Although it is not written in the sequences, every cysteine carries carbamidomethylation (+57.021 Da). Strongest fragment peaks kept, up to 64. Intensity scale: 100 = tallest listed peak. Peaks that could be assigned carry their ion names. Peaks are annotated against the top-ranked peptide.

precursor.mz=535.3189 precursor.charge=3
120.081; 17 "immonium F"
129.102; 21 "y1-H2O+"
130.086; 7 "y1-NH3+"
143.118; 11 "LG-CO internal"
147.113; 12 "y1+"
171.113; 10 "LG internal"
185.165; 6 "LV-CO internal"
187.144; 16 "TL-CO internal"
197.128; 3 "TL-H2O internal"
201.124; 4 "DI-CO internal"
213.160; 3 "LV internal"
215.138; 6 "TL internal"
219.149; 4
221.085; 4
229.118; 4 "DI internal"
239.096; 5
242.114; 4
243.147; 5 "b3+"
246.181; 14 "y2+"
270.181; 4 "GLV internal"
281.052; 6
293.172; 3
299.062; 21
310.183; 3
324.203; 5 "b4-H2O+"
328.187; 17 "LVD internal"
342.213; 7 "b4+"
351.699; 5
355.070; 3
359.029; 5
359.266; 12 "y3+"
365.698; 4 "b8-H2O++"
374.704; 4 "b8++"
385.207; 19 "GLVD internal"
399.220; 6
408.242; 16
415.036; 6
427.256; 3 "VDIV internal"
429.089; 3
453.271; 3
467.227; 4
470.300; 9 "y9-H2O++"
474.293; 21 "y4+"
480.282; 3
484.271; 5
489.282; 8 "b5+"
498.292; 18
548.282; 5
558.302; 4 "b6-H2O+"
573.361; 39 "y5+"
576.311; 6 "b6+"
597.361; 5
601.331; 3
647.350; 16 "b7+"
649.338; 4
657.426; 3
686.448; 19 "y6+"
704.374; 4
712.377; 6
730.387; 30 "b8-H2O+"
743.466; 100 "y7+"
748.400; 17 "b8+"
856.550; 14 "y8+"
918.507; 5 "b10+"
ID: GGKVFSATLGLVDIVK (99%)
Mods: none
Elemental formula: C74H126N18O21
Precursor mass error: +0.2 ppm
Intensity explained: 76%
Bond coverage: 13 of 15
Protein: Poly [ADP-ribose] polymerase 1 (PARP1, P09874)
Location: 549-564
Species: Homo sapiens
Precursor neutral mass: 1602.935 Da

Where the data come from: The sample material stems from Homo sapiens. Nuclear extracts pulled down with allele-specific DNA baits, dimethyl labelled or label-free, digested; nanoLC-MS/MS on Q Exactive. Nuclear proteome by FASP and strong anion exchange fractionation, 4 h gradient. Conditions of this sample: strain: COLO320. Protease: trypsin. For these spectra the fragmentation method was HCD.